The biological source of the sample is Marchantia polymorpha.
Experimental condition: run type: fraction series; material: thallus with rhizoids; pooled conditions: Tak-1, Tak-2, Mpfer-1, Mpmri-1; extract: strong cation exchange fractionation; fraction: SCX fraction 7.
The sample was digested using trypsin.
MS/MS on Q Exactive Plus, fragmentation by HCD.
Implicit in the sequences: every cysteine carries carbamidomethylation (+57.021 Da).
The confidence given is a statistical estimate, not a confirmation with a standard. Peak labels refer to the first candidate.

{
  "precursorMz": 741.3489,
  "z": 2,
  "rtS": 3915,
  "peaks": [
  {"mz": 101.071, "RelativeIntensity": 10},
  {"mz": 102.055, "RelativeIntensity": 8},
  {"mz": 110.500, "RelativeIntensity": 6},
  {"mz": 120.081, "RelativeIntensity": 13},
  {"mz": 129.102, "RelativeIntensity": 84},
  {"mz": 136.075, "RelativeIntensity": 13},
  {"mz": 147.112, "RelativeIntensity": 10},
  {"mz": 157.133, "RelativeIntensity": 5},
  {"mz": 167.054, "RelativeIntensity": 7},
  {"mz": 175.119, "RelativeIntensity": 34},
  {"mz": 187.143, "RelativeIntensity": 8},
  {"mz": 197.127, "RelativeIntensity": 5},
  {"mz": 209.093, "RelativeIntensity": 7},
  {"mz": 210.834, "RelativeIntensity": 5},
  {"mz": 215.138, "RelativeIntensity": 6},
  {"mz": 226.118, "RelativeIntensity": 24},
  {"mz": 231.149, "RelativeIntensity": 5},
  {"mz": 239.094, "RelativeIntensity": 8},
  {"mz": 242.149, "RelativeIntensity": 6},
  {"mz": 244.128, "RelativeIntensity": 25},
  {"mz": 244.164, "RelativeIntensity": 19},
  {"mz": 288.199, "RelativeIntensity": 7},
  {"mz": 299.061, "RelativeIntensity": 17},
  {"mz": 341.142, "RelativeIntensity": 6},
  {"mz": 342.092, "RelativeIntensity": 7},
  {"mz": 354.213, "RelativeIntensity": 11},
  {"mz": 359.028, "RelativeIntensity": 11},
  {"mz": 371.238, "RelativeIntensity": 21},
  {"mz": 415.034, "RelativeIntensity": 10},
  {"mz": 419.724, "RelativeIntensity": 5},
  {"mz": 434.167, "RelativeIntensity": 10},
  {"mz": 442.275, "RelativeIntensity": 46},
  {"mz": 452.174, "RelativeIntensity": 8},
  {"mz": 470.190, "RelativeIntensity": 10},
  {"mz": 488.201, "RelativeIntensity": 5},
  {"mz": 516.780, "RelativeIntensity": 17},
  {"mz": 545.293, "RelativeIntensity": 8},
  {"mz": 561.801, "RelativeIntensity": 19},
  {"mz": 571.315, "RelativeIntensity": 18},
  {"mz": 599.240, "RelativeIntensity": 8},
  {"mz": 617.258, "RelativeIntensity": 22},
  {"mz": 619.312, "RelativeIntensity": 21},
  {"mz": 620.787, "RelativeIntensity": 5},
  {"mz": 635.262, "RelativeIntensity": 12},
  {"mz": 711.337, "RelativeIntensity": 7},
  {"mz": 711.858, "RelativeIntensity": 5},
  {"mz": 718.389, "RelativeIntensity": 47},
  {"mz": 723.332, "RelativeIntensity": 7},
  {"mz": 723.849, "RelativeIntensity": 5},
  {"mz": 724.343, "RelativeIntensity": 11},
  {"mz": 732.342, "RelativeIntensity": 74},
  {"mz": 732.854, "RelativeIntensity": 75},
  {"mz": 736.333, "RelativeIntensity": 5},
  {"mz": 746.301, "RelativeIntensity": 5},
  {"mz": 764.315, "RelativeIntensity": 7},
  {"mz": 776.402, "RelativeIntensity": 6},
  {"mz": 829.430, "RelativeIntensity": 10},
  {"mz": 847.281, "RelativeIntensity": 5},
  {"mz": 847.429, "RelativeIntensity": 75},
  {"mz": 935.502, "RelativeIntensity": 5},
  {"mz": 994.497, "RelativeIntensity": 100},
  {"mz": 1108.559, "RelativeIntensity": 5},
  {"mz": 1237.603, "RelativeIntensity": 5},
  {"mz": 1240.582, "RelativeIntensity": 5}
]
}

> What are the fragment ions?
102.055 [a1] | 120.081 [Imm-F] | 175.119 [y1] | 197.127 [int. PV] | 244.128 [int. DK] | 342.092 [b3-H2O] | 354.213 [y3-NH3] | 371.238 [y3] | 442.275 [y4] | 470.190 [b4-H2O] | 488.201 [b4] | 561.801 [y9++] | 571.315 [y5] | 617.258 [b5-H2O] | 619.312 [y10++] | 635.262 [b5] | 718.389 [y6] | 732.342 [precursor-H2O++] | 746.301 [b6-H2O] | 764.315 [b6] | 829.430 [y7-H2O] | 847.429 [y7] | 994.497 [y8] | 1237.603 [y10]

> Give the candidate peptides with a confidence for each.
EDDKFEFEAPVR (0.99)